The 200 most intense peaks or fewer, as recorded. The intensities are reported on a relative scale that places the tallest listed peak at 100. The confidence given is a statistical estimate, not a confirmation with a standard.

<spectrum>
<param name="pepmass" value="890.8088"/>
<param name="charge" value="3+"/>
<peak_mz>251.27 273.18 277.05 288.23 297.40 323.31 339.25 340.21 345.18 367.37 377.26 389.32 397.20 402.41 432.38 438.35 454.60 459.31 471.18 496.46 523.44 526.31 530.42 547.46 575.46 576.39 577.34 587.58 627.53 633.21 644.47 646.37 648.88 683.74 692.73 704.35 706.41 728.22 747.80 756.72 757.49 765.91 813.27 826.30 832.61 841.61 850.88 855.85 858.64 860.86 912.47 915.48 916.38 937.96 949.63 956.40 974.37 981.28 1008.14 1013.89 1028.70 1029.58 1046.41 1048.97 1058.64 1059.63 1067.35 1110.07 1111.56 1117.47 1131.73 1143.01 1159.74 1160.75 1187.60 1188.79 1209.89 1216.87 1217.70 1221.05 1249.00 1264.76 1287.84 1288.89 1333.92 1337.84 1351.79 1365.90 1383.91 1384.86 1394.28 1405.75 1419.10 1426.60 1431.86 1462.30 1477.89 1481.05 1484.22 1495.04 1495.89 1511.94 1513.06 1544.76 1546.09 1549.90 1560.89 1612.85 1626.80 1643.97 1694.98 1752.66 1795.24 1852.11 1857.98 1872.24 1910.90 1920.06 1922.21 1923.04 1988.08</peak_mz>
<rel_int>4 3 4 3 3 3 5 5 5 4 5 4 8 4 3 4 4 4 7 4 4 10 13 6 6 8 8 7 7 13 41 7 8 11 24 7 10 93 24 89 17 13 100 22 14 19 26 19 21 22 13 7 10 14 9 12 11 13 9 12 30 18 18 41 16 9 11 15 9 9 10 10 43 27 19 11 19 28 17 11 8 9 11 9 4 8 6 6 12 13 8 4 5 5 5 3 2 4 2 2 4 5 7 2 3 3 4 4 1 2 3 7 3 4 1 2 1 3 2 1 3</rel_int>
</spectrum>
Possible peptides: {"[Acetyl]-GASFAVADATLLGAPVESLTLNQQVR": 0.60}
Neutral mass: 2669.405 Da
Fragment ions:
402.41  y_3
530.42  y_4
644.47  y_5
858.64  y_7
1058.64  y_9
1187.60  y_10
1383.91  y_12
728.22  y_13++
1511.94  y_14
756.72  y_14++
813.27  y_15++
1048.97  y_20++
575.46  b_6
646.37  b_7
832.61  b_9
1046.41  b_11
1159.74  b_12
1216.87  b_13
1287.84  b_14
1384.86  b_15
1612.85  b_17
850.88  b_18++
1249.00  b_25++
1365.90  y_12-H2O
915.48  b_10-H2O
1028.70  b_11-H2O
377.26  a_4
1131.73  a_12
692.73  y_12++ or b_15++
841.61  b_18-H2O++ or y_7-NH3
1029.58  b_11-H2O isotope
1059.63  y_9 isotope
1160.75  b_12 isotope
1188.79  y_10 isotope
1217.70  b_13 isotope
1288.89  b_14 isotope

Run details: The sample material stems from Arabidopsis thaliana. The peptides come from proteins digested with trypsin. Instrument for these spectra: LTQ Orbitrap Velos. Fragment m/z values are accurate only to about 0.5.